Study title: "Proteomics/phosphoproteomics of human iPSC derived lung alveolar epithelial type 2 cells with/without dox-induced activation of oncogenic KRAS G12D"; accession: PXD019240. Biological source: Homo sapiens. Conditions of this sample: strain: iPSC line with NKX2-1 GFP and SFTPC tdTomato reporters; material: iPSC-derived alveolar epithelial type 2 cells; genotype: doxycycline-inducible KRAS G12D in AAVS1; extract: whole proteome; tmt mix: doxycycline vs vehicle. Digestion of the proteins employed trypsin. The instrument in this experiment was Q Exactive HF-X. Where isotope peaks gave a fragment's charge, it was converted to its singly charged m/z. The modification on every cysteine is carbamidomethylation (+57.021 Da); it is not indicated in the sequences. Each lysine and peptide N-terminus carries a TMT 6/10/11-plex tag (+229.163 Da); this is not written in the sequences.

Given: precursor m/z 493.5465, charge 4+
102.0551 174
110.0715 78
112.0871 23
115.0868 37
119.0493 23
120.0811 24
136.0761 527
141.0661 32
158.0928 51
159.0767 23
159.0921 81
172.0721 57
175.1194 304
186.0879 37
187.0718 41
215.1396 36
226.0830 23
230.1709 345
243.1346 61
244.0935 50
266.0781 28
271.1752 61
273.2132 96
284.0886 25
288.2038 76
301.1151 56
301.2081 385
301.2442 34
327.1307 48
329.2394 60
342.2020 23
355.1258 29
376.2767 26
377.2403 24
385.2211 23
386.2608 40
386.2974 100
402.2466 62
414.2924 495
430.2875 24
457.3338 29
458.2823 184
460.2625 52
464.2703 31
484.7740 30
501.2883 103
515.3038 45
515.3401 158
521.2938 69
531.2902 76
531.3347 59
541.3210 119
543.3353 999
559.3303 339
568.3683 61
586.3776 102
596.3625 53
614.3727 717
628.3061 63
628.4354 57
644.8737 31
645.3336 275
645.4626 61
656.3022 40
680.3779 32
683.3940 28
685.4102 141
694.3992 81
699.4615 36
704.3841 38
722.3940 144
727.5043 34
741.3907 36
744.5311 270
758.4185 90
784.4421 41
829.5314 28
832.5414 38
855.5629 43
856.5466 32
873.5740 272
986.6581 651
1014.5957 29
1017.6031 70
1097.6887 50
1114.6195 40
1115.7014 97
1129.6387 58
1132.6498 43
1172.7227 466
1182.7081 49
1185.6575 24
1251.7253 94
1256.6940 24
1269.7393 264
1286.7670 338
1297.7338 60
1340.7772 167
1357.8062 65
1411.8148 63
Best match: ALEAANGELEVKIR
How sure: 99%
Alternative assignments: none
Mods: only the fixed ones
Explained intensity: 66%
Cleavages seen: 13 of 13
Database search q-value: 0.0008
Protein match: Keratin, type I cytoskeletal 19 (KRT19, P08727)
Residues: 100-113
Taxon: Homo sapiens
Precursor neutral mass: 1970.157 Da
Order taken from the database: none
Fragment ions: 175.1194: y1; 288.2038: y2; 645.4626: y3; 744.5311: y4; 873.5740: y5; 986.6581: y6; 1115.7014: y7; 1172.7227: y8; 1286.7670: y9; 1357.8062: y10; 301.2081: b1; 414.2924: b2; 543.3353: b3; 614.3727: b4; 685.4102: b5; 158.0928: y1-NH3; 271.1752: y2-NH3; 628.4354: y3-NH3; 727.5043: y4-NH3; 855.5629: y5-H2O; 856.5466: y5-NH3; 1097.6887: y7-H2O; 1269.7393: y9-NH3; 1340.7772: y10-NH3; 1411.8148: y11-NH3; 596.3625: b4-H2O; 273.2132: a1; 386.2974: a2; 515.3401: a3; 586.3776: a4; 159.0767: internal GE-CO; 172.0721: internal NG; 186.0879: internal AN; 187.0718: internal GE; 215.1396: internal LE-CO; 243.1346: internal LE; 301.1151: internal NGE; 342.2020: internal LEV; 457.3338: internal VK; 699.4615: internal LEVK; 102.0551: Imm-E; 112.0871: Imm-R-NH3; 230.1709: intact tag